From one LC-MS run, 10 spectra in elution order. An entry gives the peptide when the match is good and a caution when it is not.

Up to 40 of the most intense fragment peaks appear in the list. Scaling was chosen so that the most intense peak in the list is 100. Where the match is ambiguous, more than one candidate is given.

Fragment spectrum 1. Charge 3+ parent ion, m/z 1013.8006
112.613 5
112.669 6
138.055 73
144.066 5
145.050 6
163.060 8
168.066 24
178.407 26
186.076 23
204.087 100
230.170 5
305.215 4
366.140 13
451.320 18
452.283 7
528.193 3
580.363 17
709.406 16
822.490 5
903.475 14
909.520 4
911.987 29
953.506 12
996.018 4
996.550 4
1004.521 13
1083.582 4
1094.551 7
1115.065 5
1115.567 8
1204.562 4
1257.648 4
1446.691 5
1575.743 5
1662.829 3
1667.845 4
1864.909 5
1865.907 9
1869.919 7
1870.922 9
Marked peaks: 204.087 HexNAc oxonium; 138.055 HexNAc fragment oxonium; 911.987 Y0^2+; 168.066 HexNAc-2H2O oxonium; 186.076 HexNAc-H2O oxonium; 451.320 y1; 580.363 y2; 709.406 y3; 366.140 HexHexNAc oxonium; 1115.567 Y2^2+ 13C; 452.283 b1; 144.066 HexNAc fragment oxonium; 822.490 y4; 1115.065 Y2^2+; 305.215 tag ion; 909.520 y5; 1257.648 y9; 1083.582 y7; 996.550 y6; 528.193 Hex2HexNAc oxonium
Proposed sequence: [TMTpro]-FN[Glycan:HexNAc2Hex5]SSSSSLEEK[TMTpro], probability 0.90
Molecular formula: C112[13C]14H205N17[15N]4O63
From protein: Nucleotide exchange factor SIL1 (SIL1, Q9H173)
Location: 192-202

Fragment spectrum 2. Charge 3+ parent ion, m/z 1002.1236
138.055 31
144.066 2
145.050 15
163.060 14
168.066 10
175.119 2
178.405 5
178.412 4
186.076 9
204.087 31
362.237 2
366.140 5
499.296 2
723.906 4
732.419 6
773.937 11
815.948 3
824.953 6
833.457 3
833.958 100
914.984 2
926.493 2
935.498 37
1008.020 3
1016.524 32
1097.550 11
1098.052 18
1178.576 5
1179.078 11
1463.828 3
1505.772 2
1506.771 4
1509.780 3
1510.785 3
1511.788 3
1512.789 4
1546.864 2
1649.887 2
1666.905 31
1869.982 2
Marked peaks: 833.958 Y1^2+; 935.498 Y2^2+; 1016.524 Y3^2+; 204.087 HexNAc oxonium; 138.055 HexNAc fragment oxonium; 1666.905 Y1; 1098.052 Y4^2+ 13C; 1097.550 Y4^2+; 1179.078 Y5^2+ 13C; 168.066 HexNAc-2H2O oxonium; 186.076 HexNAc-H2O oxonium; 732.419 Y0^2+; 366.140 HexHexNAc oxonium; 1178.576 Y5^2+; 1463.828 Y0; 499.296 b2; 362.237 b1; 1869.982 Y2; 144.066 HexNAc fragment oxonium; 175.119 y1
Proposed sequence: [TMTpro]-GHTLTLN[Glycan:HexNAc2Hex7]FTR, probability 0.90
Molecular formula: C117[13C]7H203N19[15N]2O63
From protein: Lysosome-associated membrane glycoprotein 1 (LAMP1, P11279)
Location: 97-106

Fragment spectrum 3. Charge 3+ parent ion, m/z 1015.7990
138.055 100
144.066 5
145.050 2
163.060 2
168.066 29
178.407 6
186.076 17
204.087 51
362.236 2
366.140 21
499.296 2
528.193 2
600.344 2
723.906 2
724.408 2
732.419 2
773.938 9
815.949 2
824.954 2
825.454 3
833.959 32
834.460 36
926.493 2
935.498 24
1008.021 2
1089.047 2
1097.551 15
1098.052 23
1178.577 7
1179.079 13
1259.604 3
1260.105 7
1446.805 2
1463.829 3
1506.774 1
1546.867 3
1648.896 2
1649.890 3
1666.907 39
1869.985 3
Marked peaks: 138.055 HexNAc fragment oxonium; 204.087 HexNAc oxonium; 1666.907 Y1; 834.460 Y1^2+ 13C; 833.959 Y1^2+; 168.066 HexNAc-2H2O oxonium; 935.498 Y2^2+; 1098.052 Y4^2+ 13C; 366.140 HexHexNAc oxonium; 186.076 HexNAc-H2O oxonium; 1097.551 Y4^2+; 1179.079 Y5^2+ 13C; 1178.577 Y5^2+; 144.066 HexNAc fragment oxonium; 1463.829 Y0; 1869.985 Y2; 732.419 Y0^2+; 499.296 b2; 362.236 b1; 600.344 b3; 528.193 Hex2HexNAc oxonium
Proposed sequence: [TMTpro]-GHTLTLN[Glycan:HexNAc3Hex6]FTR, probability 0.90
Molecular formula: C119[13C]7H206N20[15N]2O63
From protein: Lysosome-associated membrane glycoprotein 1 (LAMP1, P11279)
Location: 97-106

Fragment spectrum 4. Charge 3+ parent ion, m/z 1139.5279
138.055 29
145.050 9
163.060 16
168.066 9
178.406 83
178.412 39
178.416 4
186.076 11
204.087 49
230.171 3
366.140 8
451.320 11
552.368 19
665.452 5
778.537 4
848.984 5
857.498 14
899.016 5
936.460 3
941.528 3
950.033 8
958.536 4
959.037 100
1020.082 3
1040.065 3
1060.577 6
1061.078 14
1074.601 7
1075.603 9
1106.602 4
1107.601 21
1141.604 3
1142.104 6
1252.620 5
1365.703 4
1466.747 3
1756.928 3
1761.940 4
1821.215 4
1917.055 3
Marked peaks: 959.037 Y1^2+; 204.087 HexNAc oxonium; 138.055 HexNAc fragment oxonium; 552.368 y2; 1061.078 Y2^2+ 13C; 857.498 Y0^2+; 451.320 y1; 186.076 HexNAc-H2O oxonium; 168.066 HexNAc-2H2O oxonium; 366.140 HexHexNAc oxonium; 1060.577 Y2^2+; 1142.104 Y3^2+ 13C; 665.452 y3; 778.537 y4; 1141.604 Y3^2+; 1917.055 Y1; 936.460 b6
Proposed sequence: [TMTpro]-EN[Glycan:HexNAc2Hex8]ATTDLLTK[TMTpro], probability 0.90
Molecular formula: C126[13C]14H236N16[15N]4O75
From protein: Progranulin (GRN, P28799)
Location: 264-273

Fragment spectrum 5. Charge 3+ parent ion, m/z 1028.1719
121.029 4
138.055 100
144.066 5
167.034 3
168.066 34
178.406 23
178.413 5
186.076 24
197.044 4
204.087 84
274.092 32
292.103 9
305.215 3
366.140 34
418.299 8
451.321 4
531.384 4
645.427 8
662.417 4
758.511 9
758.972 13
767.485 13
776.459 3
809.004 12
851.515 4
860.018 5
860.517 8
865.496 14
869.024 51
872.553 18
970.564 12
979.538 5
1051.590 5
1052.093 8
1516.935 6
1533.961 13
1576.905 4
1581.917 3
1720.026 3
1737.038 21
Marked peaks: 138.055 HexNAc fragment oxonium; 204.087 HexNAc oxonium; 869.024 Y1^2+; 168.066 HexNAc-2H2O oxonium; 366.140 HexHexNAc oxonium; 274.092 NeuAc-H2O oxonium; 186.076 HexNAc-H2O oxonium; 1737.038 Y1; 872.553 b5; 1533.961 Y0; 767.485 Y0^2+; 970.564 Y2^2+; 758.511 b4; 292.103 NeuAc oxonium; 418.299 b1; 645.427 b3; 1052.093 Y3^2+ 13C; 144.066 HexNAc fragment oxonium; 1051.590 Y3^2+; 662.417 y3; 531.384 b2; 451.321 y1; 776.459 y4; 305.215 tag ion
Proposed sequence: [TMTpro]-LLNINPN[Glycan:HexNAc3Hex4NeuAc1]K[TMTpro], probability 0.90
Molecular formula: C116[13C]14H218N18[15N]4O61
From protein: Lysosome-associated membrane glycoprotein 1 (LAMP1, P11279)
Location: 255-262

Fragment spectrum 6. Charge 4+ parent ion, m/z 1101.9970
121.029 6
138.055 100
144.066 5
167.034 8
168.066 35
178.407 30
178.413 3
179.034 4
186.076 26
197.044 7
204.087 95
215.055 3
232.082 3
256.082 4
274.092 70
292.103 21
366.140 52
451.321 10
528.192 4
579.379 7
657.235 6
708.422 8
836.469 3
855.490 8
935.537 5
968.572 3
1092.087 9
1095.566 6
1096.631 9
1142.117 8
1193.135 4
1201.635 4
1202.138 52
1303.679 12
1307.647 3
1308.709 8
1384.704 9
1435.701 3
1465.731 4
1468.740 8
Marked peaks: 138.055 HexNAc fragment oxonium; 204.087 HexNAc oxonium; 274.092 NeuAc-H2O oxonium; 366.140 HexHexNAc oxonium; 1202.138 Y1^2+; 168.066 HexNAc-2H2O oxonium; 186.076 HexNAc-H2O oxonium; 292.103 NeuAc oxonium; 1303.679 Y2^2+; 451.321 y1; 1096.631 y7; 1384.704 Y3^2+; 1308.709 y9; 1468.740 y10; 855.490 y4; 708.422 y3; 579.379 y2; 657.235 HexHexNAcNeuAc oxonium; 144.066 HexNAc fragment oxonium; 1465.731 Y4^2+; 528.192 Hex2HexNAc oxonium; 968.572 y5
Proposed sequence: [TMTpro]-N[Glycan:HexNAc4Hex5NeuAc2]LTVC[Carbamidomethyl]PDGALFEQK[TMTpro], probability 0.90
Molecular formula: C169[13C]14H296N26[15N]4O90S
From protein: Sodium/potassium-transporting ATPase subunit beta-3 (ATP1B3, P54709)
Location: 124-137

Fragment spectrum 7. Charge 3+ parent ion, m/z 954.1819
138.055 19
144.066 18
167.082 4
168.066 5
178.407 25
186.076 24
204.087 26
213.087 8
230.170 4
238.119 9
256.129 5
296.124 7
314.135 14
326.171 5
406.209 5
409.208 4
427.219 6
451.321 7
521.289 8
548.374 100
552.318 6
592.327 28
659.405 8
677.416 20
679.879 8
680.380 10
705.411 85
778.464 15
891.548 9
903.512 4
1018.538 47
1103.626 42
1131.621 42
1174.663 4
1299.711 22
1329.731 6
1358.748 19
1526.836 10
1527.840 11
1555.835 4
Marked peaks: nothing assigned
Proposed sequence: no confident match

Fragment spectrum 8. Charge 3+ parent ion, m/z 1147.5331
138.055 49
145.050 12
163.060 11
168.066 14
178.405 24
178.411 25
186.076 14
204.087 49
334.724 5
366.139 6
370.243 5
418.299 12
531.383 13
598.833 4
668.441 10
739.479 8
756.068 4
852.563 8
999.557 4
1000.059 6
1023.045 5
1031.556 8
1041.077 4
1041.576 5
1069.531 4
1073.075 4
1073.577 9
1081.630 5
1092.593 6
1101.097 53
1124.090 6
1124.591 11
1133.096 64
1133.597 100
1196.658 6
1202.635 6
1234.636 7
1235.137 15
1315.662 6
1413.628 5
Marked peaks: 1133.597 Y1^2+ 13C; 1133.096 Y1^2+; 204.087 HexNAc oxonium; 138.055 HexNAc fragment oxonium; 1235.137 Y2^2+ 13C; 168.066 HexNAc-2H2O oxonium; 186.076 HexNAc-H2O oxonium; 531.383 b2; 418.299 b1; 668.441 b3; 1031.556 Y0^2+; 739.479 b4; 852.563 b5; 1234.636 Y2^2+; 366.139 HexHexNAc oxonium; 1315.662 Y3^2+; 1196.658 b9; 1081.630 b8; 334.724 b3^2+; 370.243 b4^2+; 598.833 b9^2+
Proposed sequence: [TMTpro]-LLHALGGDDFLGM[Oxidation]LN[Glycan:HexNAc2Hex6]R, probability 0.90
Molecular formula: C137[13C]7H235N25[15N]2O66S
From protein: Prenylcysteine oxidase 1 (PCYOX1, Q9UHG3)
Location: 182-197

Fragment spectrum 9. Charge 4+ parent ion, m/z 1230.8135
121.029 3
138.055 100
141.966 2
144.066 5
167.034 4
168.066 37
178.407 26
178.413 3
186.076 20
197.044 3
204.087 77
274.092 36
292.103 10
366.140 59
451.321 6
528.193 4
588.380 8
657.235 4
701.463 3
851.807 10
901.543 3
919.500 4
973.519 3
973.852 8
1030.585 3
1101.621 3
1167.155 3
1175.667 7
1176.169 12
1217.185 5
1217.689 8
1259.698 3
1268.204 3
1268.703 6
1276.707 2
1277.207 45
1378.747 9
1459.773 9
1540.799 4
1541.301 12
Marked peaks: 138.055 HexNAc fragment oxonium; 204.087 HexNAc oxonium; 366.140 HexHexNAc oxonium; 1277.207 Y1^2+; 168.066 HexNAc-2H2O oxonium; 274.092 NeuAc-H2O oxonium; 186.076 HexNAc-H2O oxonium; 1541.301 Y4^2+ 13C; 1176.169 Y0^2+ 13C; 851.807 Y1^3+; 292.103 NeuAc oxonium; 1378.747 Y2^2+; 1459.773 Y3^2+; 588.380 y2; 973.852 Y3^3+ 13C; 1175.667 Y0^2+; 451.321 y1; 144.066 HexNAc fragment oxonium; 919.500 Y2^3+; 1540.799 Y4^2+; 657.235 HexHexNAcNeuAc oxonium; 528.193 Hex2HexNAc oxonium; 701.463 y3; 973.519 Y3^3+; 1101.621 y7; 901.543 y5; 1030.585 y6
Proposed sequence: [TMTpro]-GLGFN[Glycan:HexNAc5Hex6NeuAc2]LTELAEAEIHK[TMTpro], probability 0.90
Molecular formula: C192[13C]14H333N29[15N]4O102
From protein: Alpha-1-antiproteinase (SERPINA1, P34955)
Location: 101-116

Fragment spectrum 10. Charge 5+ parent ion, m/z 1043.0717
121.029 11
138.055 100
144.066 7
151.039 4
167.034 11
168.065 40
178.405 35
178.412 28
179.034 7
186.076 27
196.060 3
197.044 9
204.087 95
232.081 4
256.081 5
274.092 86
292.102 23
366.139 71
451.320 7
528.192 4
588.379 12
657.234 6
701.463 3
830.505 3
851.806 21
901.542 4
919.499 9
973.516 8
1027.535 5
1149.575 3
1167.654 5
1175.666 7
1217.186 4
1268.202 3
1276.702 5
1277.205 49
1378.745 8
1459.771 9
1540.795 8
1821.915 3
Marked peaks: 138.055 HexNAc fragment oxonium; 204.087 HexNAc oxonium; 274.092 NeuAc-H2O oxonium; 366.139 HexHexNAc oxonium; 1277.205 Y1^2+; 168.065 HexNAc-2H2O oxonium; 186.076 HexNAc-H2O oxonium; 292.102 NeuAc oxonium; 851.806 Y1^3+; 588.379 y2; 1459.771 Y3^2+; 919.499 Y2^3+; 1378.745 Y2^2+; 973.516 Y3^3+; 1540.795 Y4^2+; 1175.666 Y0^2+; 144.066 HexNAc fragment oxonium; 451.320 y1; 657.234 HexHexNAcNeuAc oxonium; 1027.535 Y4^3+; 528.192 Hex2HexNAc oxonium; 901.542 y5; 830.505 y4; 701.463 y3
Proposed sequence: [TMTpro]-GLGFN[Glycan:HexNAc5Hex6NeuAc3]LTELAEAEIHK[TMTpro], probability 0.90
Molecular formula: C203[13C]14H350N30[15N]4O110
From protein: Alpha-1-antiproteinase (SERPINA1, P34955)
Location: 101-116

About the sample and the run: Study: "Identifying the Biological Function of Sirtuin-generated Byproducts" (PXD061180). This one is from Homo sapiens. Recorded for this sample: strain: HCT116; material: cell lysate; extract: soluble fraction after 48-58 °C heat gradient; multiplexed treatments: water control, O-acetyl-ADP-ribose, ADP-ribose, nicotinamide, NAD, AMP (1 mM each). Cleaved with trypsin. Spectra were recorded on Orbitrap Fusion Lumos using HCD fragmentation.